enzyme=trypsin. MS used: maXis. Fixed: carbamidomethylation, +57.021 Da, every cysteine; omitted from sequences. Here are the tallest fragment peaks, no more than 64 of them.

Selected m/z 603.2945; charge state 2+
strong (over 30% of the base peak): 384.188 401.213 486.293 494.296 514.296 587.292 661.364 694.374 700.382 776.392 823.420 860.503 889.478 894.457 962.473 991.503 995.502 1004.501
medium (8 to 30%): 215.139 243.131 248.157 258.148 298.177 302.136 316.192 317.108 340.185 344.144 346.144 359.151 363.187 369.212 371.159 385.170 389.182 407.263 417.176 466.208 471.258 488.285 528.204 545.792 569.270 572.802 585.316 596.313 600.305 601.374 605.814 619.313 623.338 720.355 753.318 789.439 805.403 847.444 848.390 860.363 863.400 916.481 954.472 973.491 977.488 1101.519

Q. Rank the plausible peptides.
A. NSDLDFLPER - almost certain

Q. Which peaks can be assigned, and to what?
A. b3 at 317.11 | internal-LPE at 340.19 | internal-DLD at 344.14 | y3-NH3 at 384.19 | y3 at 401.21 | y4 at 514.30 | y5 at 661.36 | y6 at 776.39 | y7 at 889.48 | y8 at 1004.50

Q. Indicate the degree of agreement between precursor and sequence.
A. Error +1.7 ppm vs. calculated m/z 603.2935.

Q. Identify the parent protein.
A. RNA polymerase II C-terminal domain phosphatase-like 1 (CPL1, Q5YDB6), residues 710 to 719; number of other genes with the same peptide: 3.

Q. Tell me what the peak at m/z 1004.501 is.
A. Identity of m/z 1004.501: y8 - the last 8 residues (DLDFLPER), charge 1+.

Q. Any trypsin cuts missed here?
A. It has none.